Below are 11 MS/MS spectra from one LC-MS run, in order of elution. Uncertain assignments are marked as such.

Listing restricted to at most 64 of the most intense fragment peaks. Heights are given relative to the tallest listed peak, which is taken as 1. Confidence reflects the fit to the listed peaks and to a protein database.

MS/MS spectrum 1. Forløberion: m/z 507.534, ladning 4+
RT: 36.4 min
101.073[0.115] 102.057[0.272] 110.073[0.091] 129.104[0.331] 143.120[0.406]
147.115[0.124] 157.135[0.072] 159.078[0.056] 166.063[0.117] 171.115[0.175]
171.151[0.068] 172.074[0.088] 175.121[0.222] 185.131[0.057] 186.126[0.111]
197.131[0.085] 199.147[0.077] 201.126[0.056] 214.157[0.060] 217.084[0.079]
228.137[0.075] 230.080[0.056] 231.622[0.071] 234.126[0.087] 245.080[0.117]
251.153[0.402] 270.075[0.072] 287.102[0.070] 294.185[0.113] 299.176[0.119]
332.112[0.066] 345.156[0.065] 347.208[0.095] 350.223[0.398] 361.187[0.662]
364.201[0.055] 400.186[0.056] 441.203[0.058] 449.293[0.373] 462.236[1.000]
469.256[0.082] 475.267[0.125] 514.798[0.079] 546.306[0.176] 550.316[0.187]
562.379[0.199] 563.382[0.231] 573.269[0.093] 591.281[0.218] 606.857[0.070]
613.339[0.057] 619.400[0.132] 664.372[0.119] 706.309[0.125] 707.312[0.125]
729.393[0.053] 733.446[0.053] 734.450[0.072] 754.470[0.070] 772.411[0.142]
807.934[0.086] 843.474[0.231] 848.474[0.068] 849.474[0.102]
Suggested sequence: AVQLASEDLAGKPDNIKEK isolated at M+1
Confidence: confident
Identified fragments:
y1: 147.115
y7: 843.474
y9(2+): 514.798
y10(2+): 550.316
y11(2+): 606.857
y12(2+): 664.372
y14(2+): 772.411
y15(2+): 807.934
b2: 171.115
b3: 299.176
y1-H2O: 129.104
y6-NH3: 729.393
a2: 143.120
immonium Q: 101.073
immonium E: 102.057

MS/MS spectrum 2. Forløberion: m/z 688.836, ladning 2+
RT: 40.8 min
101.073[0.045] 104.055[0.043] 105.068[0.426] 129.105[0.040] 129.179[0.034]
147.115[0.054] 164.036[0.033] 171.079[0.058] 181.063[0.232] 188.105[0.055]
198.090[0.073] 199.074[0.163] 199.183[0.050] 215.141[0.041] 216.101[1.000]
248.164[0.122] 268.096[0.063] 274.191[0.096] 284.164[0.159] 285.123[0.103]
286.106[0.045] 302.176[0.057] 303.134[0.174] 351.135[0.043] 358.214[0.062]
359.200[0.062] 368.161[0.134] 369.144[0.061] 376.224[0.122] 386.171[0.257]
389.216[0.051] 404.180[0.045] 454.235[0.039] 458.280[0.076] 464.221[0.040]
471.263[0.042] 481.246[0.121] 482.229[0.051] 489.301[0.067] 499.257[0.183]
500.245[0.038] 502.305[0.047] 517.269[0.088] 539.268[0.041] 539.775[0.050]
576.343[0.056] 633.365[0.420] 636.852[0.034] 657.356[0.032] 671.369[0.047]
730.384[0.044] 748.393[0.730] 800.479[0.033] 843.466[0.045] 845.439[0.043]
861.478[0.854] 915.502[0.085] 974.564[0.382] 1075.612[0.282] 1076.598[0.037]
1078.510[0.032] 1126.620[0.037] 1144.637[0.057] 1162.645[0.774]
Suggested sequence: MSNEN(deam)GQIIDVR
Confidence: doubtful
Identified fragments:
y2: 274.191
y3: 389.216
y4: 502.305
y8: 915.502
immonium M: 104.055

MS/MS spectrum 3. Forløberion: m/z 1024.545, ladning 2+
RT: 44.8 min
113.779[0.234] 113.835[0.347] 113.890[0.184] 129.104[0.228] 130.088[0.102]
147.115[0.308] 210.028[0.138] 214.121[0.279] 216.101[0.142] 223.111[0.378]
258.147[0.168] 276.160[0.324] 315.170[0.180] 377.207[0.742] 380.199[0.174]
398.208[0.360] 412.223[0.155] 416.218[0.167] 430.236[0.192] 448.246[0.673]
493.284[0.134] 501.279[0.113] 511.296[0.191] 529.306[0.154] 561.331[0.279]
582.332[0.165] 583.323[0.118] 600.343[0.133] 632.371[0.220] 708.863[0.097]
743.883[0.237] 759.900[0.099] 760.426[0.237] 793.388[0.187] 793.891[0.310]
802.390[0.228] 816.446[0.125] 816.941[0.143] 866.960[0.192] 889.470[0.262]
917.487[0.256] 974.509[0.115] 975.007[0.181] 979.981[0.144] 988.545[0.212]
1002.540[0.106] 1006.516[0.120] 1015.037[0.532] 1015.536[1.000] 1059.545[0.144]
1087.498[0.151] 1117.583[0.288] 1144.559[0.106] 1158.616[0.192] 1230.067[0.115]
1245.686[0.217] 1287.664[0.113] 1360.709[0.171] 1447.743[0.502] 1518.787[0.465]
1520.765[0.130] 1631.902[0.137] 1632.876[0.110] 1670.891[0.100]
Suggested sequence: VNTTLASDKEVEQALATEK isolated at M+1
Confidence: confident
Identified fragments:
y1: 147.115
y2: 276.160
y3: 377.207
y4: 448.246
y5: 561.331
y6: 632.371
y7: 760.426
y8: 889.470
y9: 988.545
y10: 1117.583
y11: 1245.686
y12: 1360.709
y13: 1447.743
y14: 1518.787
y14(2+): 759.900
y15(2+): 816.446
y16(2+): 866.960
y17(2+): 917.487
y18(2+): 974.509
b2: 214.121
b3: 315.170
b4: 416.218
b5: 529.306
b6: 600.343
b10: 1059.545
b11: 1158.616
b12: 1287.664
b14(2+): 743.883
b16: 1670.891
y1-H2O: 129.104
y1-NH3: 130.088
y2-H2O: 258.147
y4-H2O: 430.236
b4-H2O: 398.208
b5-H2O: 511.296
b6-H2O: 582.332
b6-NH3: 583.323
precursor-H2O(2+): 1015.037
precursor-NH3(2+): 1015.536
int(NT): 216.101
y15(2+) 13C: 816.941
y18(2+) 13C: 975.007

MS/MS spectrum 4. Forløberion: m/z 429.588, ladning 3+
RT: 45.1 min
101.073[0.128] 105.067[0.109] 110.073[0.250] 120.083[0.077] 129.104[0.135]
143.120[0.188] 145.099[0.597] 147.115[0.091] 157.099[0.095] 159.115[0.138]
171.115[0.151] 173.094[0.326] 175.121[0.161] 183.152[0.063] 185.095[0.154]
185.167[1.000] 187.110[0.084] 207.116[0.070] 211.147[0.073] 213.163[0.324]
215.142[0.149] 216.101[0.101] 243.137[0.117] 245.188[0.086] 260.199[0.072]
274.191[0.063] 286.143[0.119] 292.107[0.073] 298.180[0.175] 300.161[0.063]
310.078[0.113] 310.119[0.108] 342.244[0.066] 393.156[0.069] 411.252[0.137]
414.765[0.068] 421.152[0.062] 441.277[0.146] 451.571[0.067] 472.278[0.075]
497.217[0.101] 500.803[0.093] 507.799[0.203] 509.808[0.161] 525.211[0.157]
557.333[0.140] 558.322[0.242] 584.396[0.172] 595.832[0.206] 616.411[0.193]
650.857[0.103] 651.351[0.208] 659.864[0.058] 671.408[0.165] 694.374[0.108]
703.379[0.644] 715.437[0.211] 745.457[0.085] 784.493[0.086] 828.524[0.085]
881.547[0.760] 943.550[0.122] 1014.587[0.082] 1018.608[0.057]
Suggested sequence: TAVADLMARPLK isolated at M+1
Confidence: confident
Identified fragments:
y1: 147.115
y2: 260.199
y5: 584.396
y6: 715.437
y7: 828.524
y7(2+): 414.765
y8: 943.550
y8(2+): 472.278
y9: 1014.587
y9(2+): 507.799
y10(2+): 557.333
b2: 173.094
y1-H2O: 129.104
a2: 145.099
int(VAD): 286.143
int(ADL): 300.161

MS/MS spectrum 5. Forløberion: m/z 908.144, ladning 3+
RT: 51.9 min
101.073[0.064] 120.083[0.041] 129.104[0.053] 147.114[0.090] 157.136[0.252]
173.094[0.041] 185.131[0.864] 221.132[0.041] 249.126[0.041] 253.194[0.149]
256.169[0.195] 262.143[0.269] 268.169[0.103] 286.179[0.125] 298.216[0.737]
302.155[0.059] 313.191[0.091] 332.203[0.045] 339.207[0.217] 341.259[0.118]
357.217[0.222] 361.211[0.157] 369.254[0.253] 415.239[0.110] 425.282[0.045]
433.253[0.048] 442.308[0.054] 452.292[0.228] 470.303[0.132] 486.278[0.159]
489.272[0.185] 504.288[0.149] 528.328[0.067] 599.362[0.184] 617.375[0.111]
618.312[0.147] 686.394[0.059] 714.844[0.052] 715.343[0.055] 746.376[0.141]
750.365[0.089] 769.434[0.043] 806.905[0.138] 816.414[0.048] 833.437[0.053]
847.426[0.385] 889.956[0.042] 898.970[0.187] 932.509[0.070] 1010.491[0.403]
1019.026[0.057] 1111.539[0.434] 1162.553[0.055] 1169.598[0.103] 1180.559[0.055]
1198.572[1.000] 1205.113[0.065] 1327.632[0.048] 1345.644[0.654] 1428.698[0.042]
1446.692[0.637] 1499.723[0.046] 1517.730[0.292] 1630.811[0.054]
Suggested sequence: IAQAGMLVQDAEKGDYVVQQTDLTK isolated at M+1
Confidence: leaning
Identified fragments:
y1: 147.114
y7: 833.437
y8: 932.509
y18(2+): 1019.026
y21(2+): 1169.598
y22(2+): 1205.113
b2: 185.131
b3: 313.191
y1-H2O: 129.104
y7-NH3: 816.414
a2: 157.136
immonium Q: 101.073

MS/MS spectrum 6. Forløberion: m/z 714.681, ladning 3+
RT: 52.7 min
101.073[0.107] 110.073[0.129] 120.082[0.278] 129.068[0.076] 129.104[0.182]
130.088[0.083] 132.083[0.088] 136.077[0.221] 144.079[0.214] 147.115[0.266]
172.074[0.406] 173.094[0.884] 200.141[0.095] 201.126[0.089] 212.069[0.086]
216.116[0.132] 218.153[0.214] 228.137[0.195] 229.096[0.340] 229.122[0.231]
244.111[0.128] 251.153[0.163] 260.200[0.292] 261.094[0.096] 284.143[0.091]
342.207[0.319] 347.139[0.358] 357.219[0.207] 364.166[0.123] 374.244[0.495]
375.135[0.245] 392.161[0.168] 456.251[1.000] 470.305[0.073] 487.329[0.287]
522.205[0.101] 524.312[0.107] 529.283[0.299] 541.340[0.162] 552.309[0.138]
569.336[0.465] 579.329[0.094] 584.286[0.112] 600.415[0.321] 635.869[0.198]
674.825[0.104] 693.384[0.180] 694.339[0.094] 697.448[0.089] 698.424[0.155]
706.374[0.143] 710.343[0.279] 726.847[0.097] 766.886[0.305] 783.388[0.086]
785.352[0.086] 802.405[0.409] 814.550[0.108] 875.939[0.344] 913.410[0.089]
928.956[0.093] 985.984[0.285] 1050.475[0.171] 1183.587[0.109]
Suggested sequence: (carb)-QGYFALANAIHQAHEDDAK
Confidence: fairly confident
Identified fragments:
y1: 147.115
y2: 218.153
y7: 785.352
y8: 913.410
y9: 1050.475
y12(2+): 674.825
y13(2+): 710.343
y14(2+): 766.886
y15(2+): 802.405
y16(2+): 875.939
y18(2+): 985.984
b1: 172.074
b2: 229.096
b3: 392.161
b14(2+): 783.388
y1-H2O: 129.104
y1-NH3: 130.088
y2-H2O: 200.141
y2-NH3: 201.126
b2-NH3: 212.069
b3-NH3: 375.135
b4-NH3: 522.205
a1: 144.079
a3: 364.166
immonium Q: 101.073
immonium H: 110.073
immonium F: 120.082
immonium Y: 136.077

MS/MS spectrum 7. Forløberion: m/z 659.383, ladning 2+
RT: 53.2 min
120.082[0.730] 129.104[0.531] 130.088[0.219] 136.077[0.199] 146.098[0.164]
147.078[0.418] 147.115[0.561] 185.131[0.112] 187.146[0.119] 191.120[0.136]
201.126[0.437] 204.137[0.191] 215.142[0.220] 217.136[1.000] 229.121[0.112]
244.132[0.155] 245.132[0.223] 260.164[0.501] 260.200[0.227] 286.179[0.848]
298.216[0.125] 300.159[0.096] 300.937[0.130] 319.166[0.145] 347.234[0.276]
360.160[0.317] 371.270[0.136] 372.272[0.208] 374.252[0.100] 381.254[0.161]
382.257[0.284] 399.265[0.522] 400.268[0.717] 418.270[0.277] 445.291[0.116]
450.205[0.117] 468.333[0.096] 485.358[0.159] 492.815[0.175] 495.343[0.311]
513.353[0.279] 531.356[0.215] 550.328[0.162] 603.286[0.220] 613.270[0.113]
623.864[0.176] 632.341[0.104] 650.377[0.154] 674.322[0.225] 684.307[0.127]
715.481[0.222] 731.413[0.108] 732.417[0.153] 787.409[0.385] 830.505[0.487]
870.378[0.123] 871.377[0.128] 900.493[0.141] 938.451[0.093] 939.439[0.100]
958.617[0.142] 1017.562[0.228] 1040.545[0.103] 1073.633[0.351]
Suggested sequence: (+26)-AFDKDAIIASLK
Confidence: tentative
Identified fragments:
y1: 147.115
y2: 260.200
y3: 347.234
y4: 418.270
y5: 531.356
y7: 715.481
y8: 830.505
y10: 1073.633
b2: 245.132
b3: 360.160
b5: 603.286
b6: 674.322
b7: 787.409
b8: 900.493
y1-H2O: 129.104
y1-NH3: 130.088
b10-H2O: 1040.545
a2: 217.136
precursor-H2O(2+): 650.377
int(AII): 298.216
int(DAI): 300.159
immonium F: 120.082

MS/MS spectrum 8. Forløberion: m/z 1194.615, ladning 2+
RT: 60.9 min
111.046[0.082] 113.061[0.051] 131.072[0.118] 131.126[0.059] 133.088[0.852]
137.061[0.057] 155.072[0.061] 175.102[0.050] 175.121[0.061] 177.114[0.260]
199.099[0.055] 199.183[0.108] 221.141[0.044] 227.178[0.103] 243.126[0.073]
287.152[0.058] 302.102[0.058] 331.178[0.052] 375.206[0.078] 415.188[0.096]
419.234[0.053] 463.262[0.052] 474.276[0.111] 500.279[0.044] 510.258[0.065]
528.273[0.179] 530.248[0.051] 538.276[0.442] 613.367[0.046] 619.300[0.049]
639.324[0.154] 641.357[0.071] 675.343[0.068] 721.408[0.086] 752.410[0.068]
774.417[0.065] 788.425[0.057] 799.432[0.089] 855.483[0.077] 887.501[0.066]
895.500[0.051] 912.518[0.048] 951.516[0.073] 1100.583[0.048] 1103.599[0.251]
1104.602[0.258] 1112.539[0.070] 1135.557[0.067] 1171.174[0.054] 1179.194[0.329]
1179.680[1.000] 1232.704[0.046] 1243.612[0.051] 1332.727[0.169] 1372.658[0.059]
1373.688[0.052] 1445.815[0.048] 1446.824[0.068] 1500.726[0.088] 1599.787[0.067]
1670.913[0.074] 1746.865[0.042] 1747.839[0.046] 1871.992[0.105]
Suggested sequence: ILEGDIFVQEEYAQLTPM(ox)FK isolated at M+1
Confidence: confident
Identified fragments:
y4: 538.276
y5: 639.324
y6: 752.410
y8: 951.516
y10: 1243.612
y11: 1372.658
y12: 1500.726
y13: 1599.787
y14: 1746.865
b2: 227.178
b5: 528.273
b6: 641.357
b7: 788.425
b8: 887.501
y4-CH4SO: 474.276
b5-H2O: 510.258
a2: 199.183
a5: 500.279
a6: 613.367
int(EGD): 302.102
int(FVQ): 375.206
int(LEGD): 415.188

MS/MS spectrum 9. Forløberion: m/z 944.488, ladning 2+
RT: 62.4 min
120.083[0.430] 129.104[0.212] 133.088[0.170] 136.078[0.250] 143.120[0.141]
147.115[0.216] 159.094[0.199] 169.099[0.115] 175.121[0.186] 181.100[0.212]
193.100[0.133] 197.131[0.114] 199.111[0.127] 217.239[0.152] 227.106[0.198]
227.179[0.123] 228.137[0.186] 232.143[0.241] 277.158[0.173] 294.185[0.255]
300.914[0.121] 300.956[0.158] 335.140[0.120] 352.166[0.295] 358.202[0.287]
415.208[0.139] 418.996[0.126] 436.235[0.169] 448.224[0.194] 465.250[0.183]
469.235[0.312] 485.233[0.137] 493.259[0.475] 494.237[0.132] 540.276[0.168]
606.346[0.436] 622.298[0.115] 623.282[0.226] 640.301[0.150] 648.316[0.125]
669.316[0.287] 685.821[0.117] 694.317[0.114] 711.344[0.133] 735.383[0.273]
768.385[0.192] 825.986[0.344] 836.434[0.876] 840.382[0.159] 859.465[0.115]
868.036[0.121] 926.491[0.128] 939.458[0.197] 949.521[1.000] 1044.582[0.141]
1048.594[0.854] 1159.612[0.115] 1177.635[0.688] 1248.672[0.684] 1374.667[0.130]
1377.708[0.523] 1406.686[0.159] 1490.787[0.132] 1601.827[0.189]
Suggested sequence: GNPT(fo)LEAEVITELGGFGR
Confidence: leaning
Other contenders: (fo)-GNPTLEAEVITELGGFGR (doubtful)
Same sequence; the site is what is uncertain.
Identified fragments (best match):
y1: 175.121
y2: 232.143
y4: 436.235
y5: 493.259
y6: 606.346
y7: 735.383
y8: 836.434
y9: 949.521
y10: 1048.594
y11: 1177.635
y12: 1248.672
y13: 1377.708
y14: 1490.787
b6: 640.301
b7: 711.344
b8: 840.382
b9: 939.458
y11-H2O: 1159.612
y15-H2O: 1601.827
b5-NH3: 494.237
b6-H2O: 622.298
b6-NH3: 623.282
b7-NH3: 694.317
int(PT(fo)-CO): 199.111
int(PT(fo)): 227.106
int(LGG): 228.137
int(PT(fo)LE): 469.235
int(PT(fo)LEA): 540.276
int(PT(fo)LEAE): 669.316
immonium F: 120.083

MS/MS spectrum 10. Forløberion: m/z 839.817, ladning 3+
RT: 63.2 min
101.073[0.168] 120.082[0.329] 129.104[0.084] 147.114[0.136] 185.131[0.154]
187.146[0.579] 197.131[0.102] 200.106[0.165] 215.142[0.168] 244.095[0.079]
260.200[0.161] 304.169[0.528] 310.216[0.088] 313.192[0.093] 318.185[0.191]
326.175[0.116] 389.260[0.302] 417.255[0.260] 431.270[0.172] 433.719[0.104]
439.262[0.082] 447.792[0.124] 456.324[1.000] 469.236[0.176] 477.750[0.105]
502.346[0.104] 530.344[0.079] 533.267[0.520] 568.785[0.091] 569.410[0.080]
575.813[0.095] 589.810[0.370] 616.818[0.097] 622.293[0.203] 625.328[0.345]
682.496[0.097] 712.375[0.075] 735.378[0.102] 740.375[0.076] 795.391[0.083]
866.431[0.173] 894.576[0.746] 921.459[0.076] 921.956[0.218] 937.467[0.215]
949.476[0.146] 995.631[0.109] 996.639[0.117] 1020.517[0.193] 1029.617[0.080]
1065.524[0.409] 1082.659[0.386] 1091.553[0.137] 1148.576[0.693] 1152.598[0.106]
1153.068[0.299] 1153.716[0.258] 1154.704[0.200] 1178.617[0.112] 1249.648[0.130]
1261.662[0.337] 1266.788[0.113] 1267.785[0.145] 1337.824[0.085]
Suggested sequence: LMHAVNEAAQIALASTPDLLPVLK isolated at M+2
Confidence: confident
Identified fragments:
y1: 147.114
y2: 260.200
y4: 456.324
y5: 569.410
y6: 682.496
y8: 894.576
y8(2+): 447.792
y9: 995.631
y10: 1082.659
y12: 1266.788
y13: 1337.824
b7: 795.391
b8: 866.431
b8(2+): 433.719
b9: 937.467
b9(2+): 469.236
b10: 1065.524
b10(2+): 533.267
b11: 1178.617
b11(2+): 589.810
b12: 1249.648
b12(2+): 625.328
y1-H2O: 129.104
b12-NH3(2+): 616.818
int(IA): 185.131
int(PV): 197.131
int(AQ): 200.106
int(NE): 244.095
int(LPV): 310.216
int(AQI): 313.192
int(PDL): 326.175
int(PDLL): 439.262
immonium Q: 101.073
y9 13C: 996.639
y12 13C: 1267.785

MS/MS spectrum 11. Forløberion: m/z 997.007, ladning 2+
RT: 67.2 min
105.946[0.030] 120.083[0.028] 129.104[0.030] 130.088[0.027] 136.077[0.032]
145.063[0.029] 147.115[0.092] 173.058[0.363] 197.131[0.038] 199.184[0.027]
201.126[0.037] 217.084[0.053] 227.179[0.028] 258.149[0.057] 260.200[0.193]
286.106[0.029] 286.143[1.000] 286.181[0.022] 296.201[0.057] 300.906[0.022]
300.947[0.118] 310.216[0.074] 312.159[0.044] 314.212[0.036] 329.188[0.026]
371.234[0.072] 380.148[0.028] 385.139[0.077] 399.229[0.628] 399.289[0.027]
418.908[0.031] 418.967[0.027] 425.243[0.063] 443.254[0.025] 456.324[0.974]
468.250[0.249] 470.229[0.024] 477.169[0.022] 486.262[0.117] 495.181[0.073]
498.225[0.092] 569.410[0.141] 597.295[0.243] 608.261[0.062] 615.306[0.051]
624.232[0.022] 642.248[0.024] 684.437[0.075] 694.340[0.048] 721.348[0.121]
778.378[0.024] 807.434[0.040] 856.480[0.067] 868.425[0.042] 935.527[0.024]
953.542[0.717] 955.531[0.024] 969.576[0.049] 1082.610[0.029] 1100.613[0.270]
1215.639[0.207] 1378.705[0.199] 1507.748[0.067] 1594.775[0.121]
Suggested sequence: (carb)-ELLSEYDFPGDDIPVLK
Confidence: fairly confident
Identified fragments:
y1: 147.115
y2: 260.200
y4: 456.324
y5: 569.410
y6: 684.437
y8: 856.480
y9: 953.542
y10: 1100.613
y11: 1215.639
y12: 1378.705
y13: 1507.748
y14: 1594.775
b1: 173.058
b2: 286.143
b3: 399.229
b4: 486.262
b5: 615.306
b6: 778.378
y1-H2O: 129.104
y1-NH3: 130.088
y9-H2O: 935.527
y10-H2O: 1082.610
b4-H2O: 468.250
b5-H2O: 597.295
a1: 145.063
a2: 258.149
a3: 371.234
int(PV): 197.131
int(LL-CO): 199.184
int(LS): 201.126
int(SE): 217.084
int(LL): 227.179
int(LLS-H2O): 296.201
int(IPV): 310.216
int(LLS): 314.212
int(SEY): 380.148
int(PGDD): 385.139
int(DIPV): 425.243
int(LLSE): 443.254
int(SEYD): 495.181
int(PGDDI): 498.225
immonium F: 120.083
immonium Y: 136.077

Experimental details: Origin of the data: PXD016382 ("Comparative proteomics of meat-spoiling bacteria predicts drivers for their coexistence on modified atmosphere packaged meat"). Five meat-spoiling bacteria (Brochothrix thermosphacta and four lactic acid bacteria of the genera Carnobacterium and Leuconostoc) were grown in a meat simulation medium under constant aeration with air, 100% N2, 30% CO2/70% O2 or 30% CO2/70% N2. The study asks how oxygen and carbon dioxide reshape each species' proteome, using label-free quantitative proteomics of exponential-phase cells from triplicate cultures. Recorded for this sample: material: bacterial cells; medium: meat simulation medium; time: exponential growth phase. Enzyme used for proteolysis: trypsin. Spectra from Q Exactive HF-X, fragmentation method HCD.